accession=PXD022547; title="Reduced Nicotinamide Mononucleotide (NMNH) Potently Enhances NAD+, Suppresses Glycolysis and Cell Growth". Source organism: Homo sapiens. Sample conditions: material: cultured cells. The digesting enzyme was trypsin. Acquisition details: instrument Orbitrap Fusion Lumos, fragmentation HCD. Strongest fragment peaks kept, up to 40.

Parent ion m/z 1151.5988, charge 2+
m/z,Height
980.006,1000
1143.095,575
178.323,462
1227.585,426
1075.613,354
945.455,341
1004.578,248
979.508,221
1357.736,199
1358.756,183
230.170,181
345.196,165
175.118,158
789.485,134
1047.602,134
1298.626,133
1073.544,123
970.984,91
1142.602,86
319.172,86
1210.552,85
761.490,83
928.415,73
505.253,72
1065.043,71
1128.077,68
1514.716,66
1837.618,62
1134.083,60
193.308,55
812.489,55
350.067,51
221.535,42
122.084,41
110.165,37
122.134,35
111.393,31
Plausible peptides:
#1 [+229.1629]-DSK[+229.1629]SQAPGQPGASQWGSR (prob. 0.90)
Mods: a TMT 6/10/11-plex tag on the N-terminus and a TMT 6/10/11-plex tag on K3
Chemical formula: C92[13C]8H158N28[15N]2O32
Precursor error: -1.6 ppm
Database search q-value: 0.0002
Protein: DAZ-associated protein 1 (DAZAP1, Q96EP5)
Position in protein: 192-209
Measured neutral mass: 2301.183 Da
Order taken from the database: S2-K3, S4-Q5, P7-Q9, P10-Q14, G16-S17
Peak annotations: 175.118 = y1+, 319.172 = y3+, 505.253 = y4+, 945.455 = y9+, 1227.585 = y12+, 1298.626 = y13+, 979.508 = y17++, 345.196 = b1+, 789.485 = b3+, 1004.578 = b5+, 1075.613 = b6+, 1357.736 = b9+, 1210.552 = y12-NH3+, 970.984 = y17-NH3++, 761.490 = a3+, 1142.602 = precursor-H2O++, 1143.095 = precursor-NH3++, 230.170 = tag ion